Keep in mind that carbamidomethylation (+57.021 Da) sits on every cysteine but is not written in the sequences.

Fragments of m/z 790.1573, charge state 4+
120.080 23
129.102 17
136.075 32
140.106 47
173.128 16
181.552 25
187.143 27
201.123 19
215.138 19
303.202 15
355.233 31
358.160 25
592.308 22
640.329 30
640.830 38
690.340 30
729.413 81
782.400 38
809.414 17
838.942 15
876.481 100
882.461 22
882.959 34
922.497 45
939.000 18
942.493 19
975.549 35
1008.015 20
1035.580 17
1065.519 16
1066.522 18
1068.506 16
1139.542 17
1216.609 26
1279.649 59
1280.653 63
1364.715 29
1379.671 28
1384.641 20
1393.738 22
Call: VTYTPMAPGSYLISIK(+56.03)YGGPYHIGGSPFK, probability 0.40
Measured neutral mass: 3156.600 Da
Peaks accounted for: [(592.308, "y6"), (1216.609, "y12"), (1379.671, "y13 +Y"), (690.340, "y13^2"), (782.400, "y14^2 +K(+56.03)"), (838.942, "y15^2 +I"), (882.461, "y16^2 +S"), (939.000, "y17^2 +I"), (201.123, "b2 +VT"), (129.102, "y1-18"), (173.128, "a2"), (120.080, "imm F"), (136.075, "imm Y"), (882.959, "y16^2 isotope")]

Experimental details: The study covers Escherichia coli and Homo sapiens. The study tests whether pre-fixing cells with 4% formaldehyde, optionally followed by Triton X-100 permeabilization, preserves cell structure and improves in situ protein labeling and crosslinking for crosslinking mass spectrometry. These runs are monovalent NHS-ester labeling experiments in A549 lung carcinoma cells, comparing live cells with formaldehyde-fixed and fixed plus permeabilized cells, to measure the percent of the proteome labeled. The sample: strain: A549; material: cells; treatment: 4% formaldehyde fixation; dose: 1 mM labeling reagent; time: 30 min labeling; medium: Ham's F-12K with 10% FBS. Proteins were digested with trypsin. Peptides were fragmented with HCD and the spectra were recorded on Orbitrap Eclipse.